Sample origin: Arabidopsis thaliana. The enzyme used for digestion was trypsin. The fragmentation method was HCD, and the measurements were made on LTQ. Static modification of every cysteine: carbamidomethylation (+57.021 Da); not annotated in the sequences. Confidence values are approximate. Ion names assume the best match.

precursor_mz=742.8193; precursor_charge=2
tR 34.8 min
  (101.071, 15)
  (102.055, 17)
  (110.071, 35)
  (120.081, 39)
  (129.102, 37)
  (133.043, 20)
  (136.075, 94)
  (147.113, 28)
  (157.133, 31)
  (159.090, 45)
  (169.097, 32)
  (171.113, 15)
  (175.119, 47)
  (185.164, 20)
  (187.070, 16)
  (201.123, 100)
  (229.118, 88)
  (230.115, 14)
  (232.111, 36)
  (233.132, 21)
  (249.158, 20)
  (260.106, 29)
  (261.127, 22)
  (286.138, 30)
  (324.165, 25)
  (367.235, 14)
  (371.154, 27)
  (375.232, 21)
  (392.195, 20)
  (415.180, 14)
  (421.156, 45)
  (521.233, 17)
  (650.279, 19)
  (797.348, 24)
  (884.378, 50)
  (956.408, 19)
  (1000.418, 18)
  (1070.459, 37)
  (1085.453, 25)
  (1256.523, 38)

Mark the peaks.
147.113 is y1 +K, 392.195 is y3 +NM, 521.233 is y4 +E, 650.279 is y5 +E, 797.348 is y6 +F, 884.378 is y7 +S, 1070.459 is y8 +W, 1256.523 is y10 +GE, 229.118 is b2 +VE, 286.138 is b3 +G, 415.180 is b4 +E, 129.102 is y1-H2O, 261.127 is y2-NH3, 201.123 is a2, 187.070 is int(EG), 102.055 is immonium E, 120.081 is immonium F, 159.090 is immonium W

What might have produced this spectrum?
VEGEWSFEENMK
Conf.: confident, 99%

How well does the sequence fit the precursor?
Expected m/z 742.8217; deviation -3.3 ppm.